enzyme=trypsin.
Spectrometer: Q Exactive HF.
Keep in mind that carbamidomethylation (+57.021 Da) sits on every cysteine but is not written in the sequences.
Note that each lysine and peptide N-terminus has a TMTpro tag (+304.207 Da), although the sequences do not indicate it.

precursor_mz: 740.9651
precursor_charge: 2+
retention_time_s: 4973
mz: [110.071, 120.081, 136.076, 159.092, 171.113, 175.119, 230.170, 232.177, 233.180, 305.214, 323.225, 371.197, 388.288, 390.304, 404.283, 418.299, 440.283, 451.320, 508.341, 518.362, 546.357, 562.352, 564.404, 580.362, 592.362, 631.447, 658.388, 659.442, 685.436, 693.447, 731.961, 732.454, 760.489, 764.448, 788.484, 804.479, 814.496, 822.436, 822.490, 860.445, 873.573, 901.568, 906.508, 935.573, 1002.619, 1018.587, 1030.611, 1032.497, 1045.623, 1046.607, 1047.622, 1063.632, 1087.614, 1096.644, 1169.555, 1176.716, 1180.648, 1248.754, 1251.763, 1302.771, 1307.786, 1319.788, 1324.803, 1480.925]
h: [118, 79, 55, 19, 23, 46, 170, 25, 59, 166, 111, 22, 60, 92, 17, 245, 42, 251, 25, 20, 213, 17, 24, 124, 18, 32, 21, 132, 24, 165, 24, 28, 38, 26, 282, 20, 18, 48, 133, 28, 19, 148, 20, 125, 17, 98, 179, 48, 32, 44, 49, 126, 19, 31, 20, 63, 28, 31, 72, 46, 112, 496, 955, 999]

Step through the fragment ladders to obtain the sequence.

The precursor at m/z 740.9651, charge 2+, has a neutral mass of 1479.916 Da.

y series, C-terminal residue first, counted from water plus a proton (19.018):
y1 451.320: +432.302 = K(+304.21)
y2 580.362: +129.042 = E
y3 693.447: +113.085 = L/I
y4 822.490: +129.043 = E
y5 935.573: +113.083 = L/I
y6 1063.632: +128.059 = Q
From the final y ion to the full peptide (MH+): 417.29 = L/I with the terminal +304.21

We read the b series from the N-terminus, starting from a proton (1.007):
b1 418.299: +417.292 = L/I with the terminal +304.21
b2 546.357: +128.058 = Q
b3 659.442: +113.085 = L/I
b4 788.484: +129.042 = E
b5 901.568: +113.084 = L/I
b6 1030.611: +129.043 = E
MH+ minus water minus the last b ion: 432.30 = K(+304.21)

matched_peptide = LQLELEK; calculated_mass = 1479.916 Da. Caveat: nothing in these steps tells L from I.

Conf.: 0.99
Ion assignments: y1 = 451.320, y2 = 580.362, y3 = 693.447, y4 = 822.490, y5 = 935.573, y6 = 1063.632, b1 = 418.299, b2 = 546.357, b3 = 659.442, b4 = 788.484, b5 = 901.568, b6 = 1030.611, y2-H2O = 562.352, y4-H2O = 804.479, y6-H2O = 1045.623, y6-NH3 = 1046.607, a1 = 390.304, a2 = 518.362, a3 = 631.447, a4 = 760.489, a5 = 873.573, a6 = 1002.619, precursor-H2O++ = 731.961, precursor-NH3++ = 732.454, precursor = 1480.925, tag ion = 305.214